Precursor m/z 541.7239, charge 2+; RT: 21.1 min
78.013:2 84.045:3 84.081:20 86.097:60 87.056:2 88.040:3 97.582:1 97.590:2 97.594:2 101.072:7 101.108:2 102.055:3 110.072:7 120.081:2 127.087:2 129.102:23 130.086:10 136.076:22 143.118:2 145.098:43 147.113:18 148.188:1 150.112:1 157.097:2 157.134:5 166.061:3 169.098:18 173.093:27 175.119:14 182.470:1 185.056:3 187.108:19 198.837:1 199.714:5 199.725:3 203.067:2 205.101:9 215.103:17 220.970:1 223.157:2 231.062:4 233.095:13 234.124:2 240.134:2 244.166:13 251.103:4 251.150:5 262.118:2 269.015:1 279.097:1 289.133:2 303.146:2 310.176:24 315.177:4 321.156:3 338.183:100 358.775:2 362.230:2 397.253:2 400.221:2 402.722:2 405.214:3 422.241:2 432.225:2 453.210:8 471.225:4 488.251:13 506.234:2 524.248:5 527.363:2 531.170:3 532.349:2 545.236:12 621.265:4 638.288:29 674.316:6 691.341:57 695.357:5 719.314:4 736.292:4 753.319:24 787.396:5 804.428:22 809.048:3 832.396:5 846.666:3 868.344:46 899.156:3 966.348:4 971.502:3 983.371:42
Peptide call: VDDDNADYR 99%
Mods: none | Elemental formula: C43H63N13O20 | Precursor error: +1.9 ppm | Explained intensity: 39% | Measured neutral mass: 1081.433 Da | Order not fixed by the main ion series: none
Fragment ions: imm. N 87.06 | imm. D 88.04 | imm. Y 136.08 | y1 175.12 | a2 187.11 | b2 215.10 | y2-NH3 321.16 | y2 338.18 | y3 453.21 | y4-H2O 506.23 | y4 524.25 | y5-NH3 621.27 | y5 638.29 | y6-NH3 736.29 | y6 753.32 | y7 868.34 | y8-NH3 966.35 | y8 983.37

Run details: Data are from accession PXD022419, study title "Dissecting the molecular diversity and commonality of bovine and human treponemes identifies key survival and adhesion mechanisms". Sample conditions: organism: Treponema phagedenis; material: cell pellet. Proteins were subjected to digestion with trypsin. Acquisition was done on Q Exactive.